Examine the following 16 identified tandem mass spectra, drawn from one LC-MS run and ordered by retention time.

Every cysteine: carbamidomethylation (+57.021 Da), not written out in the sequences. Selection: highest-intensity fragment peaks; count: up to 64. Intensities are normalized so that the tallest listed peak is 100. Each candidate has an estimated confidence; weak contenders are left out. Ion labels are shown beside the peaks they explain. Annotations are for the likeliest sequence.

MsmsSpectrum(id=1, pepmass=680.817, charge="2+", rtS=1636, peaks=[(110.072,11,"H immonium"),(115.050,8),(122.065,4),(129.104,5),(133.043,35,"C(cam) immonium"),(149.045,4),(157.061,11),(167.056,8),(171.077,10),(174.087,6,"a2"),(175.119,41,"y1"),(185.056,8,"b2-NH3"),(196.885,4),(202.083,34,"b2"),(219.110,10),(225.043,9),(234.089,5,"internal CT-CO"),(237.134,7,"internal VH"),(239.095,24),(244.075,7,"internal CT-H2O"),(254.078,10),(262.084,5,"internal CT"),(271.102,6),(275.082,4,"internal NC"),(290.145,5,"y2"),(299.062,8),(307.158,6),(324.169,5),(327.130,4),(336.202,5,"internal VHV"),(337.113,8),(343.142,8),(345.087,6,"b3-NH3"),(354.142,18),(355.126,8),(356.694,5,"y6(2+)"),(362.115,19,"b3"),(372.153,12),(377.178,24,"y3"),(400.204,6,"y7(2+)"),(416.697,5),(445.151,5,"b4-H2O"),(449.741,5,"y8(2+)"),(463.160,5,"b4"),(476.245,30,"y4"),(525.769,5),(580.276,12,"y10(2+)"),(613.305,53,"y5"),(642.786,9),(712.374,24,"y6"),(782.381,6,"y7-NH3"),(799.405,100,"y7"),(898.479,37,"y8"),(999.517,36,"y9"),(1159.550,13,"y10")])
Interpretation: SNCTVSVHVSDR
How sure: 0.99
Close rivals: n/a
Explained intensity: 73% | Order taken from the database: S1-N2

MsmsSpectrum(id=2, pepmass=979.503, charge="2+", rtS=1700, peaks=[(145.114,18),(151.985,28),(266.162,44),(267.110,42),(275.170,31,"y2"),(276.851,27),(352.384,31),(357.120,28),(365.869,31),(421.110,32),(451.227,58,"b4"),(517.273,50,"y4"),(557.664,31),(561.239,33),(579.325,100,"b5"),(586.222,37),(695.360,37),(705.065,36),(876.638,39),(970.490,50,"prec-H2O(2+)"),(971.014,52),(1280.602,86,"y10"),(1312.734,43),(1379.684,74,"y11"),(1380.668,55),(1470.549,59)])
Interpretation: ALEHKVDLKDYENQQK
How sure: 0.90
Close rivals: n/a
Explained intensity: 39% | Order taken from the database: A1-H4, D7-E12, N13-Q14, Q15-K16

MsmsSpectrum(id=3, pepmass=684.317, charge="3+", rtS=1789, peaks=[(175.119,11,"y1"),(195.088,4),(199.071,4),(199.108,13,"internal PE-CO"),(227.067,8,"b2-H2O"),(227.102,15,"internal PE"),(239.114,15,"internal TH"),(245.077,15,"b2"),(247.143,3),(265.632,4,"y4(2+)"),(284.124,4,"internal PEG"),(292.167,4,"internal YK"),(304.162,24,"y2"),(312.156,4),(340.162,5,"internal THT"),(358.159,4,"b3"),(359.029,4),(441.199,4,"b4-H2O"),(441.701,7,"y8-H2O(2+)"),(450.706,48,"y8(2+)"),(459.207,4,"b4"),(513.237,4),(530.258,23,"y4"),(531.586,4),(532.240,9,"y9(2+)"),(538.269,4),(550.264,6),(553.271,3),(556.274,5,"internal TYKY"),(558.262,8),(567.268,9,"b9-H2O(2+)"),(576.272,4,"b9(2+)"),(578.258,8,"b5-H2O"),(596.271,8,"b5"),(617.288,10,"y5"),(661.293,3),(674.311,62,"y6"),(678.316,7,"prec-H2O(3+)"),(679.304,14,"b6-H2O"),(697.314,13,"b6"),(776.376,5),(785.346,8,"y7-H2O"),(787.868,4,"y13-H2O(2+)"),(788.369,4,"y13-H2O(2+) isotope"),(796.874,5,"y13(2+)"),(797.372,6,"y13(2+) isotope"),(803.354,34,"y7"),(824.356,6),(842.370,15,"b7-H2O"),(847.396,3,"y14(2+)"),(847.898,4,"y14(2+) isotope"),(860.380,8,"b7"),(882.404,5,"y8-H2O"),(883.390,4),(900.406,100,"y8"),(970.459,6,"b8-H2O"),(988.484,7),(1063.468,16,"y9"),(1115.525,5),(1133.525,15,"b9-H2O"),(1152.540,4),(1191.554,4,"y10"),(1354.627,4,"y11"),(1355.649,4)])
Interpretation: EDITHTYKYPEGSPEER
How sure: 0.99
Close rivals: n/a
Explained intensity: 87% | Order taken from the database: E1-D2, P14-E15

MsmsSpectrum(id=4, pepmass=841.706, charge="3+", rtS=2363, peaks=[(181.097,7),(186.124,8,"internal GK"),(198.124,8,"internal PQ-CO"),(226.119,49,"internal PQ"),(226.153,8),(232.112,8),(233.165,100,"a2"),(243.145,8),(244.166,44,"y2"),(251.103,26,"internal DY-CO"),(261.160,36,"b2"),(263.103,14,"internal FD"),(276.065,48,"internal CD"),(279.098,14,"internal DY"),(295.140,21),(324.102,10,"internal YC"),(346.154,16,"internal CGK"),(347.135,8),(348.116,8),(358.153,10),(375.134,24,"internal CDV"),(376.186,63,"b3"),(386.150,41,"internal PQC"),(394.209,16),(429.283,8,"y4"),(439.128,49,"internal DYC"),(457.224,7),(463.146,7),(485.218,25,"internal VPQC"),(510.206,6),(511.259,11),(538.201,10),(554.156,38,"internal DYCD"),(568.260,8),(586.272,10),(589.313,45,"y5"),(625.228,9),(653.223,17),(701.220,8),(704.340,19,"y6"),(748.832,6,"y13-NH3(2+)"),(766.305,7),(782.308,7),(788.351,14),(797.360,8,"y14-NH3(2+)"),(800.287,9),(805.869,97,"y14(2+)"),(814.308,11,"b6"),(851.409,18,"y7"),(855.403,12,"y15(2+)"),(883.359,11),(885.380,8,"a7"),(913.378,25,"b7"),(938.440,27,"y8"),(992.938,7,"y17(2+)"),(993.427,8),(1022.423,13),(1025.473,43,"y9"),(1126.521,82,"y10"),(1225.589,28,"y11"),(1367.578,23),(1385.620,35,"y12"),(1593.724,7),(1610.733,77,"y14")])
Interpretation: LFDYCDVPQCVTSSFDCGKPK
How sure: 0.99
Close rivals: n/a
Explained intensity: 80% | Order taken from the database: L1-F2, C5-D6, P8-Q9, G18-K19, P20-K21

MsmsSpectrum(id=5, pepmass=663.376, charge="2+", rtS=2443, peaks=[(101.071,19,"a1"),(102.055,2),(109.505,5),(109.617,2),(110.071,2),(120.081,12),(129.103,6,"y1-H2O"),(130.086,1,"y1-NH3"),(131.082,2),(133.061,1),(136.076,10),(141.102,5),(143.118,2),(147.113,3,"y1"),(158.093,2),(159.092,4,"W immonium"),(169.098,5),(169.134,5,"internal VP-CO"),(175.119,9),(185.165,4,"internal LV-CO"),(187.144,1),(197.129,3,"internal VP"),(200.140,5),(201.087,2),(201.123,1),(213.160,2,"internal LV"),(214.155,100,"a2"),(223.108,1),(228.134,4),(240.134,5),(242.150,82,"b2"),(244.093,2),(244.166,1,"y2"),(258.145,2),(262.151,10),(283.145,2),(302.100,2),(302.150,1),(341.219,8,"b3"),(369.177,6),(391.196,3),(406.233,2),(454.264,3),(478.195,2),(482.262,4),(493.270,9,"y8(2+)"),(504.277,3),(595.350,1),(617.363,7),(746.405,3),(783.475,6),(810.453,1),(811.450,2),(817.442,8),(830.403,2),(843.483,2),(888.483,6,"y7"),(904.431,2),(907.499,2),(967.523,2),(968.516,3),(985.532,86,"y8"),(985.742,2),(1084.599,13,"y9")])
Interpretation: QLVPGWKLCPK
How sure: 0.95
Close rivals: n/a
Explained intensity: 69% | Order taken from the database: Q1-L2, G5-C9

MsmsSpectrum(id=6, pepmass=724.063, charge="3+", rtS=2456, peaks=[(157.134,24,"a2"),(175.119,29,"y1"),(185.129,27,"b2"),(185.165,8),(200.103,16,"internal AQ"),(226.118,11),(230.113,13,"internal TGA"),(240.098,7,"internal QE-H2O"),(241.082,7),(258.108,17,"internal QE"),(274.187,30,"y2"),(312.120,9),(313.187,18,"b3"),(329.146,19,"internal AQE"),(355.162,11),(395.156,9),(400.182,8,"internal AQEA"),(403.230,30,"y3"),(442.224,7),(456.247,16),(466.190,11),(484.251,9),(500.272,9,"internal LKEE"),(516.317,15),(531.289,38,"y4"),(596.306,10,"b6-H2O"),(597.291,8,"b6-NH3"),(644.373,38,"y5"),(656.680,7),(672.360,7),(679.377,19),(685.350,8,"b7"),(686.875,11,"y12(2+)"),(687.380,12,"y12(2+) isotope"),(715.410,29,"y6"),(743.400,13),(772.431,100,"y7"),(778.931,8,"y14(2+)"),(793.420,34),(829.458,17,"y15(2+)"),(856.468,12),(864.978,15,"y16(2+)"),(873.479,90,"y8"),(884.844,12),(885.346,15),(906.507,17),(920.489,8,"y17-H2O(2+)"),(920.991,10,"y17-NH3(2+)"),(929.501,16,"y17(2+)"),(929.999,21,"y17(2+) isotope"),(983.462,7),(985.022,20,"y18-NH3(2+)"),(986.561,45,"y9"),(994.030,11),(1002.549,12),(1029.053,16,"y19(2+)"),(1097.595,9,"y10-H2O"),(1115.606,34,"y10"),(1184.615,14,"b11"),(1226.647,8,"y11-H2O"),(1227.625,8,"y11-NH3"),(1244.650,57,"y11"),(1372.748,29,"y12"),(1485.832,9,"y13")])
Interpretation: IAQEATALKEELTGALQEVR
How sure: 0.99
Close rivals: n/a
Explained intensity: 77% | Order taken from the database: none

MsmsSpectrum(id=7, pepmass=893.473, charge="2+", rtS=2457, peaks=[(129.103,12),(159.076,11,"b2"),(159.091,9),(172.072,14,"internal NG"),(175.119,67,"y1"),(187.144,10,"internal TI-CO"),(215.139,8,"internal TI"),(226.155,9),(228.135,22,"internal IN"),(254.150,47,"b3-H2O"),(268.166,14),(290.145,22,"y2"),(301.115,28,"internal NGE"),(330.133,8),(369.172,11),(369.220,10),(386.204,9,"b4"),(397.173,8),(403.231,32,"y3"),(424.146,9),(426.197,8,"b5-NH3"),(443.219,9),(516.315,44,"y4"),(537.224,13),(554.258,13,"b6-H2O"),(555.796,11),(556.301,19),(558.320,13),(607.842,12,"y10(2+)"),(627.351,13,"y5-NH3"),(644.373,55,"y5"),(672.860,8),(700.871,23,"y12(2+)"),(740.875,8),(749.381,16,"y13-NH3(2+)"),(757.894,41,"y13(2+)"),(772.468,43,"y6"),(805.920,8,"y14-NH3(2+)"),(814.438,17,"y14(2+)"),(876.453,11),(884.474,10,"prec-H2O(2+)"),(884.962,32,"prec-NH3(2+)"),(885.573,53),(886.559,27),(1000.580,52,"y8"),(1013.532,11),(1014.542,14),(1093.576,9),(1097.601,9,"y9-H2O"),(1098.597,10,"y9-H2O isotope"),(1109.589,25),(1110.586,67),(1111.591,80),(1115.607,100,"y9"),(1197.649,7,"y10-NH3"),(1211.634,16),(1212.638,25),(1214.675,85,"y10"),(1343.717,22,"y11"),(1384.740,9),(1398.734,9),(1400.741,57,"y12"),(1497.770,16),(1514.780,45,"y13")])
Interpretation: GTINGEVDDLKQLLDR
How sure: 0.99
Close rivals: n/a
Explained intensity: 65% | Order taken from the database: G1-T2, D9-L10

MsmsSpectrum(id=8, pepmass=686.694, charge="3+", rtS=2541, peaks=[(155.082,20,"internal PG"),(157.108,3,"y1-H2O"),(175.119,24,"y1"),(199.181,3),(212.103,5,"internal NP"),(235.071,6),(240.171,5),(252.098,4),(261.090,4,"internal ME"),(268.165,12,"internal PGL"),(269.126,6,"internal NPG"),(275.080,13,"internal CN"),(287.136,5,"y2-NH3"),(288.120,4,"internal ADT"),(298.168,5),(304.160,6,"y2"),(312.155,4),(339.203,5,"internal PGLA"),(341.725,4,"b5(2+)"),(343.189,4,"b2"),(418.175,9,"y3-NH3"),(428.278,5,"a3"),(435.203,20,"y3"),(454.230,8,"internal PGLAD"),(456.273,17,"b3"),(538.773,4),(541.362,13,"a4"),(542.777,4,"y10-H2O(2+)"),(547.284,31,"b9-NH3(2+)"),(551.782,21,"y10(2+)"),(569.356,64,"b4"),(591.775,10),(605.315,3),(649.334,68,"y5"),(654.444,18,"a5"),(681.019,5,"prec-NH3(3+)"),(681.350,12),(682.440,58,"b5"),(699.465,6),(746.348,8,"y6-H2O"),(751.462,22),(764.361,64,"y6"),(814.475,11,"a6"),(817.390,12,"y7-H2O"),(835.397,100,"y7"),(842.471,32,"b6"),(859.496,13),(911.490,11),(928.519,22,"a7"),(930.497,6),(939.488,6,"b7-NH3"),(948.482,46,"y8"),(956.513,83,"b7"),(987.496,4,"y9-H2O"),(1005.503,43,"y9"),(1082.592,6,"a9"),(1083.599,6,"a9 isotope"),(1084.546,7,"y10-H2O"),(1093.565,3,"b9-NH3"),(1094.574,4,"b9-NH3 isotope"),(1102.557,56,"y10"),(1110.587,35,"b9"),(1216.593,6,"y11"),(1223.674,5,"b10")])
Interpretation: RWLLLCNPGLADTIMER
How sure: 0.99
Close rivals: n/a
Explained intensity: 90% | Order taken from the database: R1-W2, T13-I14

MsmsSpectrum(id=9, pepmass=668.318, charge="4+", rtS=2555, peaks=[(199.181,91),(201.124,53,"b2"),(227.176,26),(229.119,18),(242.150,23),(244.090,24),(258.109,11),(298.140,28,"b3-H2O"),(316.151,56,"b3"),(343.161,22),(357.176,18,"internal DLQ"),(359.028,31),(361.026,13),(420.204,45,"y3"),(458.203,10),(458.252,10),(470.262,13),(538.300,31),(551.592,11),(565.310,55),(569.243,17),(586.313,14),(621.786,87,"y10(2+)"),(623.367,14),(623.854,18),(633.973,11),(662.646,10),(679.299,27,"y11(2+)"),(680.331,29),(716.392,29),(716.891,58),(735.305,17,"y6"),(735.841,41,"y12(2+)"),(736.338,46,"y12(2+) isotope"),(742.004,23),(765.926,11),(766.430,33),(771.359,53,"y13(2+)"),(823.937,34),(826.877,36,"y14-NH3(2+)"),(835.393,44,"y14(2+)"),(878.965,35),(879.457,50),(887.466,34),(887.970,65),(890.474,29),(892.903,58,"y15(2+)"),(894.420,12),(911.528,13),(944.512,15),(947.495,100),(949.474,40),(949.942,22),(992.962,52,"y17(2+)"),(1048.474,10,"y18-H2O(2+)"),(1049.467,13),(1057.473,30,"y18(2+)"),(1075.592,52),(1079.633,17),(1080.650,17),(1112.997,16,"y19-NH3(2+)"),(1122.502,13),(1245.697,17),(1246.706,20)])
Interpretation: LSDLQESLDQALDHVRDAEDMNR
How sure: 0.99
Close rivals: n/a
Explained intensity: 36% | Order taken from the database: L1-S2, L4-Q5, S7-L8, H14-D17, A18-D20, M21-R23
Probably co-isolated: LIQDVWGIKGPIDAAFTR/3 at m/z 667.37, with b2 227.176, b4 470.262, y5 565.310, y8 890.474, y9 947.495, y10 1075.592, y12 1245.697

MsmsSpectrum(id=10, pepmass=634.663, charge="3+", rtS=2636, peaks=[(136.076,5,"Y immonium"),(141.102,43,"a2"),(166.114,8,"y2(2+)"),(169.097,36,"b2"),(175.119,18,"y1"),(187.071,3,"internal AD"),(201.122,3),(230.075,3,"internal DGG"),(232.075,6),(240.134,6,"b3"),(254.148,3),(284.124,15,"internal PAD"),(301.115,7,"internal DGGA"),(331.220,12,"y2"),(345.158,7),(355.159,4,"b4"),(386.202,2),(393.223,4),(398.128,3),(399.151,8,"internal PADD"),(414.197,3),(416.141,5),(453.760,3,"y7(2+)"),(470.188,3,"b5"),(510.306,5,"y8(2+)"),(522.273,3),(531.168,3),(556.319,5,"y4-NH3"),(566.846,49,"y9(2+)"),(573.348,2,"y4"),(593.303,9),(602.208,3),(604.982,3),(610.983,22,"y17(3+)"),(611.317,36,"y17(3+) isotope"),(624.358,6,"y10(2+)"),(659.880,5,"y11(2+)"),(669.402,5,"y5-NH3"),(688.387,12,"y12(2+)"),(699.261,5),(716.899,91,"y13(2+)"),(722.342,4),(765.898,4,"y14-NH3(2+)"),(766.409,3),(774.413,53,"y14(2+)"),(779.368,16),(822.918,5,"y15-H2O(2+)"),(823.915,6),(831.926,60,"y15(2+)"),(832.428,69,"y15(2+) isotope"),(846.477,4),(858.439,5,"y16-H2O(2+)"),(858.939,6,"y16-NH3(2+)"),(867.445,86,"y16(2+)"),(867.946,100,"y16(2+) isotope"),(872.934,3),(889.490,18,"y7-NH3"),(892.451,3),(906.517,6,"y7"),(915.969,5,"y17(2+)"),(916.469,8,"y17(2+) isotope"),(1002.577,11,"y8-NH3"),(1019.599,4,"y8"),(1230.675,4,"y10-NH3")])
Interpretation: APADDGGADILGYILERR
How sure: 0.99
Close rivals: n/a
Explained intensity: 90% | Order taken from the database: G12-I14, L15-E16

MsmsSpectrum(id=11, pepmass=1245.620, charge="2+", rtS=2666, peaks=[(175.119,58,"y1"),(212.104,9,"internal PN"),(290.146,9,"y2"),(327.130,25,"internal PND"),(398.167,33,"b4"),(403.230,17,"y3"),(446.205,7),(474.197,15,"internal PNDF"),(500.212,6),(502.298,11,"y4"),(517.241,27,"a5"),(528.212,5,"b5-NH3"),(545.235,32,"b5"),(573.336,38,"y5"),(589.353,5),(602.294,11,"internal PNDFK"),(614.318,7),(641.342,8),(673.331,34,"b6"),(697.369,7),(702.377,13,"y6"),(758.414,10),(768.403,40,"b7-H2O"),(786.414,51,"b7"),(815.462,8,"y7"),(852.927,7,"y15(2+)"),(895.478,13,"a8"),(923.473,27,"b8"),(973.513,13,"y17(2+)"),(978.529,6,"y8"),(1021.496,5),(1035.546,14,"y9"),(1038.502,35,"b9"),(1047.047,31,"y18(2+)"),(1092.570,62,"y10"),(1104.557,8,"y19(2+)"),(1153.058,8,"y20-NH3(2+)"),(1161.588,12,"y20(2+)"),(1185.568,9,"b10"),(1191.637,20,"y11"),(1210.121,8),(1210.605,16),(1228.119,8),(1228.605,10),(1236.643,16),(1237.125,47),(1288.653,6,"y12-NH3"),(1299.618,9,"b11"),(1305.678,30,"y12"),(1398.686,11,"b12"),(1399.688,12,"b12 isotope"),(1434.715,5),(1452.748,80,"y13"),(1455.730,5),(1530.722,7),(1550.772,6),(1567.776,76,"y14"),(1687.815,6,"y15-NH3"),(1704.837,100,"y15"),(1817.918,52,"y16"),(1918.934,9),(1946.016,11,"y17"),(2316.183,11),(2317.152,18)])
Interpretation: APNDFKLHDFNVGGYIEAVLDR
How sure: 0.90
Close rivals: n/a
Explained intensity: 83% | Order taken from the database: A1-P2

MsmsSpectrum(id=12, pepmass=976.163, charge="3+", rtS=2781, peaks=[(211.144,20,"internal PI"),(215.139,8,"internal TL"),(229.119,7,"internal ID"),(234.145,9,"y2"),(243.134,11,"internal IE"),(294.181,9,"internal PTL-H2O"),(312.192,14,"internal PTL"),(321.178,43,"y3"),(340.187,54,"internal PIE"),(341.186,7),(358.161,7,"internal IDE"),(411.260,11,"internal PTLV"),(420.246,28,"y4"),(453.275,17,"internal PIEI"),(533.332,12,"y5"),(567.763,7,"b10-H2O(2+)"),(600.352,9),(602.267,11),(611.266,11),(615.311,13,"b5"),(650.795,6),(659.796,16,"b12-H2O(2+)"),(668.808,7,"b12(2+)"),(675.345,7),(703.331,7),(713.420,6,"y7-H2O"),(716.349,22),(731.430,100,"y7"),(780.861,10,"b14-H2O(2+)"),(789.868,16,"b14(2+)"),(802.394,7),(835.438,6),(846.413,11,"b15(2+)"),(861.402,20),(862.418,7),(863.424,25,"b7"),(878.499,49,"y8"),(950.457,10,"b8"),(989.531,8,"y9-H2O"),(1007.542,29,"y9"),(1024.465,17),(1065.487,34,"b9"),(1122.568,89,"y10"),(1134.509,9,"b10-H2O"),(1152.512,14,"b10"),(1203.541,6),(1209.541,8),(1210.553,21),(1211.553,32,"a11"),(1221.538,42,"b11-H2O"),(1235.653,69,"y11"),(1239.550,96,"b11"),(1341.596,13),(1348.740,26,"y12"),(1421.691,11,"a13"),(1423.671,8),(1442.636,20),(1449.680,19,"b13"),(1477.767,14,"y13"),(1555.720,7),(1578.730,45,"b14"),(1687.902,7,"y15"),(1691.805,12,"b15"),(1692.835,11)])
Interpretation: IRESETFSDSSPIEIIDEFPTLVSSK
How sure: 0.99
Close rivals: n/a
Explained intensity: 82% | Order taken from the database: I1-E5, T6-F7, P20-T21, S25-K26

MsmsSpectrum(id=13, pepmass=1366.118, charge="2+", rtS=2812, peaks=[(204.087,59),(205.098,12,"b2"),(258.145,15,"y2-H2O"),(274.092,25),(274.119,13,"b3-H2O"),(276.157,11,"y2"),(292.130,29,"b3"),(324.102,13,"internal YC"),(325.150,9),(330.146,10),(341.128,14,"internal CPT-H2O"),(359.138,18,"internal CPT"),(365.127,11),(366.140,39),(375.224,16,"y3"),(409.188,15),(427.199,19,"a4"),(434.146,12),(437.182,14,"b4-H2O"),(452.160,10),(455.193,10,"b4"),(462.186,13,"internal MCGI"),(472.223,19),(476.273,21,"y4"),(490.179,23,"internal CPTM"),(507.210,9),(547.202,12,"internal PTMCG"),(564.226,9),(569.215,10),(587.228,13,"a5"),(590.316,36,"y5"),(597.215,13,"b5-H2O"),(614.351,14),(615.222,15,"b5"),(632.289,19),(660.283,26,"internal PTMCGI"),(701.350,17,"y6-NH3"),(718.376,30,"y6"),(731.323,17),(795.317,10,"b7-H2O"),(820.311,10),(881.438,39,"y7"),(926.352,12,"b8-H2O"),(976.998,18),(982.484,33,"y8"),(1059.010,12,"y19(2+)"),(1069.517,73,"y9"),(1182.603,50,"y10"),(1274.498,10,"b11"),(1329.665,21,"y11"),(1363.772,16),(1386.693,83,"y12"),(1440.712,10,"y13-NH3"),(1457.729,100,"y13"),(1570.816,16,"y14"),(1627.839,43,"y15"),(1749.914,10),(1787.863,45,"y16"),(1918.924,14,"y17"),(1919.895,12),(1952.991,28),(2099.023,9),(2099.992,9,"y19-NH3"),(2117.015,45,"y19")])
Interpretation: FGSYCPTMCGIAGFLSTYQNTVEK
How sure: 0.99
Close rivals: n/a
Explained intensity: 73% | Order taken from the database: F1-G2, P6-T7, E23-K24

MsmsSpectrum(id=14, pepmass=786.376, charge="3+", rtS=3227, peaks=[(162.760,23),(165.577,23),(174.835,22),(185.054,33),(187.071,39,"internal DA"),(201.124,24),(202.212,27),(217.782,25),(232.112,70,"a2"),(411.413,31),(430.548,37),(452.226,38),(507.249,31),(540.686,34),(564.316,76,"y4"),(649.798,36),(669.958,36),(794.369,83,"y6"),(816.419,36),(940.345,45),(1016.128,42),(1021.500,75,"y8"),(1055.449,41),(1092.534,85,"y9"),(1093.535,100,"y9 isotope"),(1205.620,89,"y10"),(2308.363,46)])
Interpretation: CVFMDADTLVLANIDDLFER
How sure: 0.90
Close rivals: n/a
Explained intensity: 50% | Order taken from the database: C1-V10, N13-I14, L17-R20

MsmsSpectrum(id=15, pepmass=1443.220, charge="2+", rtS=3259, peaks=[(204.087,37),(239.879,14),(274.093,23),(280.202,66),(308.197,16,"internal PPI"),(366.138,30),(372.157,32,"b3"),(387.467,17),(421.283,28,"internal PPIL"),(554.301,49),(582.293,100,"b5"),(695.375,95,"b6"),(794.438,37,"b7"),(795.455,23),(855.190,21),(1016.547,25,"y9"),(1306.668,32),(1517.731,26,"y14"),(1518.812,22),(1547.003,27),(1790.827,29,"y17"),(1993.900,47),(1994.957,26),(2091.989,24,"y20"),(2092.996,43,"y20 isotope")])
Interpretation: (-17.03)-QYPPILVVMASADSEDAVEEAAEALRK
How sure: 0.90
Close rivals: n/a
Explained intensity: 51% | Order taken from the database: Q1-P3, P4-I5, V8-A10, S11-D13, S14-V18, E19-K27

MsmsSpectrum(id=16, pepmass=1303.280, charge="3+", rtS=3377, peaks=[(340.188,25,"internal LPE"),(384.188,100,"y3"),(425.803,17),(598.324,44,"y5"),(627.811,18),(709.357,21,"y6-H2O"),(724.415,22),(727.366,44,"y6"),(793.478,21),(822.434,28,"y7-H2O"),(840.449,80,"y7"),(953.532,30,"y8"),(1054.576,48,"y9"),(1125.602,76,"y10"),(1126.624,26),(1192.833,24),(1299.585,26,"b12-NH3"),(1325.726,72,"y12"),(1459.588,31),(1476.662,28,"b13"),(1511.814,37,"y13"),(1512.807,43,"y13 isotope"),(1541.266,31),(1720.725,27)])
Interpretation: GLPELTNENGQYCPFSCETQAWSIATILETLHDL
How sure: 0.90
Close rivals: n/a
Explained intensity: 76% | Order taken from the database: G1-C13, P14-A21, S23-I24, T30-L31, H32-L34

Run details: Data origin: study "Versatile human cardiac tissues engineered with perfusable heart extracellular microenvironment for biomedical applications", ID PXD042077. The sample derives from Sus scrofa domesticus. Decellularized porcine heart extracellular matrix (HEM) hydrogel, used as a scaffold for engineered human cardiac tissues, was profiled by bottom-up proteomics. The design tests reproducibility across production batches from one donor (A#1–A#3) and across different donor hearts (A, B, C). The sample: material: decellularized heart extracellular matrix hydrogel. Proteins were cut into peptides with trypsin. Acquisition: HCD on Q Exactive HF.